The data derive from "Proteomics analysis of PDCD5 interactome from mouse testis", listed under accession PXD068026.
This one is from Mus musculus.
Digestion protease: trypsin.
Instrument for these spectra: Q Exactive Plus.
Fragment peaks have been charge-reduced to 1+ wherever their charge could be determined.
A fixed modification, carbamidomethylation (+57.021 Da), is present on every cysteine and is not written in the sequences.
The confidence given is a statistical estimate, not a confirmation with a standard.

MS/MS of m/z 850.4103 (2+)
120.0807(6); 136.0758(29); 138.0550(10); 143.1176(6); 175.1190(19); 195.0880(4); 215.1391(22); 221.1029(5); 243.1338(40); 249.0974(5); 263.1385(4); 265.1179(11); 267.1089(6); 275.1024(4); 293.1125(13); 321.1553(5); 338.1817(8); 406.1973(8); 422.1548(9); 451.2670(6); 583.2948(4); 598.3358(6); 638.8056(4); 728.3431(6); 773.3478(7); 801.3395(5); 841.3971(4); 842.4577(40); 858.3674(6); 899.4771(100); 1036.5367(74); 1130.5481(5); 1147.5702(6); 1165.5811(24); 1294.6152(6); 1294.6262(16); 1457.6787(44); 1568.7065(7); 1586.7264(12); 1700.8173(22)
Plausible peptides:
* LEYEEHGPFFLYR	99%
Modified residues: none | Chemical formula: C82H110N18O22 | Calculated monoisotopic mass: 1698.8042 Da | Precursor mass error: +1.1 ppm | Matched intensity: 90% | Bond coverage: 11 of 12 | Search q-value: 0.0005 | From protein: Actin-like protein 7A (Actl7a, Q9QY84) | Residues: 425-437 | Protein's organism: Mus musculus
Explained peaks: [(120.0807, "Imm-F"), (136.0758, "Imm-Y"), (175.1190, "y1+"), (195.0880, "internal HG"), (215.1391, "a2+"), (243.1338, "b2+"), (249.0974, "internal EH-H2O"), (265.1179, "internal EY-CO"), (267.1089, "internal EH"), (275.1024, "internal EY-H2O"), (293.1125, "internal EY"), (321.1553, "y2-NH3+"), (338.1817, "y2+"), (406.1973, "b3+"), (422.1548, "internal EYE"), (451.2670, "y3+"), (583.2948, "y9++"), (598.3358, "y4+"), (638.8056, "y10-H2O++"), (773.3478, "a6+"), (801.3395, "b6+"), (841.3971, "prec-H2O++"), (842.4577, "y6+"), (858.3674, "b7+"), (899.4771, "y7+"), (1036.5367, "y8+"), (1147.5702, "y9-H2O+"), (1165.5811, "y9+"), (1294.6262, "y10+"), (1457.6787, "y11+"), (1568.7065, "y12-H2O+"), (1586.7264, "y12+")]